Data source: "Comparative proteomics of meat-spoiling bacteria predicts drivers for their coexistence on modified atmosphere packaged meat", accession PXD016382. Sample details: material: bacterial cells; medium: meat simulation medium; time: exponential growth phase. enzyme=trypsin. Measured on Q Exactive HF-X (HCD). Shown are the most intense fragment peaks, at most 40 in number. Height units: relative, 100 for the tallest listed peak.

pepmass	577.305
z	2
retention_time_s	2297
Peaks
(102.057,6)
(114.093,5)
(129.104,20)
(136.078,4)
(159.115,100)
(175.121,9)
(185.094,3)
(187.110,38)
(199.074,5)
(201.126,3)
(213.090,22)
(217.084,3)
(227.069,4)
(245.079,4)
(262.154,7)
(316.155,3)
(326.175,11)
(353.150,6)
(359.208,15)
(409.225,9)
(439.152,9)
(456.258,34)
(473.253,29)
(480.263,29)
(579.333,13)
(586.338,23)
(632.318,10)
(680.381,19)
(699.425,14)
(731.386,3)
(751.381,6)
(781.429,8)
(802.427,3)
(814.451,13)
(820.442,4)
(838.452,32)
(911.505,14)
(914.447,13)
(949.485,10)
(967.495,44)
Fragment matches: y1 (175.121) | y2 (262.154) | y3 (409.225) | y4 (480.263) | y5 (579.333) | y6 (680.381) | y7 (781.429) | y8 (838.452) | y9 (967.495) | b2 (187.110) | b3 (316.155) | y8-H2O (820.442) | y9-H2O (949.485) | a2 (159.115) | int. TV (201.126) | immonium E (102.057)
Top candidate: SVEGTTVAFSR
Est. probability: 99%
Mods: none
Formula: C49H80N14O18
Monoisotopic mass: 1152.5775 Da
Explained intensity: 55%
Bonds covered: 9 of 10
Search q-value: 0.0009
Measured neutral mass: 1152.595 Da